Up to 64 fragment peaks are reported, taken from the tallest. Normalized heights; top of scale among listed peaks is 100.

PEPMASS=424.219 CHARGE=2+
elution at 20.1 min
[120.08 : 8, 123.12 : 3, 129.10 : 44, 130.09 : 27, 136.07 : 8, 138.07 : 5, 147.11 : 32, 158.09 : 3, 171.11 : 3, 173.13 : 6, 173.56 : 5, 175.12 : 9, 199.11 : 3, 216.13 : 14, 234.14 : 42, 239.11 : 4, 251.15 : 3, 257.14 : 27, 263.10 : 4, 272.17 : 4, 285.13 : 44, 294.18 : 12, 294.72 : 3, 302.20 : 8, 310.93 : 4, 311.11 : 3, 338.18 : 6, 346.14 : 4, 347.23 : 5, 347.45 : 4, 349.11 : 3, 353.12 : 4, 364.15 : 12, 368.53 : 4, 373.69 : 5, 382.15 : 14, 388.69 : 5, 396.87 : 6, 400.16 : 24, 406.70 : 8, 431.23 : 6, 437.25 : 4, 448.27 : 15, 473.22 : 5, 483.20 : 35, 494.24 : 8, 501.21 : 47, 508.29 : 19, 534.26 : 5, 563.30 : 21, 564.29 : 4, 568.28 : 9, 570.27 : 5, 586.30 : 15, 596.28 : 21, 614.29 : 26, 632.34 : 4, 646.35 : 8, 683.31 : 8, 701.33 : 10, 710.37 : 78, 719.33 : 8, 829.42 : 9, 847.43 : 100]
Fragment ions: [(120.08, "immonium F"), (129.10, "y1-H2O"), (130.09, "y1-NH3"), (147.11, "y1"), (216.13, "y2-H2O"), (234.14, "y2"), (257.14, "a2"), (263.10, "FD internal"), (285.13, "b2"), (346.14, "FDT-H2O internal"), (347.23, "y3"), (364.15, "FDT internal"), (382.15, "b3-H2O"), (400.16, "b3"), (448.27, "y4"), (483.20, "b4-H2O"), (501.21, "b4"), (563.30, "y5"), (586.30, "a5"), (596.28, "b5-H2O"), (614.29, "b5"), (683.31, "b6-H2O"), (710.37, "y6"), (847.43, "p")]
Leading candidate: HFDTLSK (near certain)
Elemental formula: C38H58N10O12; Monoisotopic mass: 846.4236 Da; Species: Homo sapiens; Observed mass: 846.423 Da; Cleavage: one end was not made by the enzyme; Order not shown by the fragments: none

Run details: Organism of origin: Homo sapiens. Recorded for this sample: material: kidney matrix stone; clinical group: nephrolithiasis; extract: guanidine HCl/EDTA protein extract, tryptic digest. Proteins were proteolysed with trypsin. The spectra were recorded on Orbitrap Fusion.